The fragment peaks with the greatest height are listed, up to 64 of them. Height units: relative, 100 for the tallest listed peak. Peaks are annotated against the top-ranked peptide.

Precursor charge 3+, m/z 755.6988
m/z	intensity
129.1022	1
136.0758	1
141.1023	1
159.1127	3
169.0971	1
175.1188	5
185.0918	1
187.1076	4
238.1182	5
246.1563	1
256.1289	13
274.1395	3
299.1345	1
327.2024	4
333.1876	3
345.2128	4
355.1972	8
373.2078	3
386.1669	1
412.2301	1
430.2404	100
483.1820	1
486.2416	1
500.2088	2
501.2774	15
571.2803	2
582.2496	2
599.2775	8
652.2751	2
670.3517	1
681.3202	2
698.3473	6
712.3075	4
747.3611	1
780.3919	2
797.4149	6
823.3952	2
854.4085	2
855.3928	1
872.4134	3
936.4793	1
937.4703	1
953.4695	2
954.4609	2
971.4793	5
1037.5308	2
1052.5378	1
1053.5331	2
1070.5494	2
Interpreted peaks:
| m/z | ion |
|---|---|
| 175.12 | y1 |
| 246.16 | y2 |
| 333.19 | y3 |
| 430.24 | y4 |
| 501.28 | y5 |
| 652.28 | y6 |
| 187.11 | b2 |
| 274.14 | b3 |
| 373.21 | b4 |
| 872.41 | b9 |
| 971.48 | b10 |
| 1070.55 | b11 |
| 412.23 | y4-H2O |
| 169.10 | b2-H2O |
| 256.13 | b3-H2O |
| 355.20 | b4-H2O |
| 953.47 | b10-H2O |
| 954.46 | b10-NH3 |
| 1052.54 | b11-H2O |
| 159.11 | a2 |
| 345.21 | a4 |
| 185.09 | internal-PS |
| 299.13 | internal-PSN |
| 386.17 | internal-PSNS |
| 500.21 | internal-PSNSN |
| 599.28 | internal-PSNSNV |
| 1053.53 | b11-H2O M+1 |
Peptide call: VSSVPSNSNVVVGTTNAC[Trioxidation]APSAR
Estimated confidence: highly likely, 90%
Mods: trioxidation on C18; Molecular formula: C90H153N29O37S; Precursor mass error: +1.9 ppm; Backbone bonds with an ion: 12 of 22; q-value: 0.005; Protein: Keratin, type II cuticular Hb6 (KRT86, O43790); Protein's organism: Homo sapiens; Precursor neutral mass: 2264.075 Da

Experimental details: Sampled organism(s): Homo sapiens. Sample conditions: material: laser-microdissected glomeruli from FFPE kidney allograft biopsy. Digested with trypsin. Spectra from Orbitrap Fusion Lumos.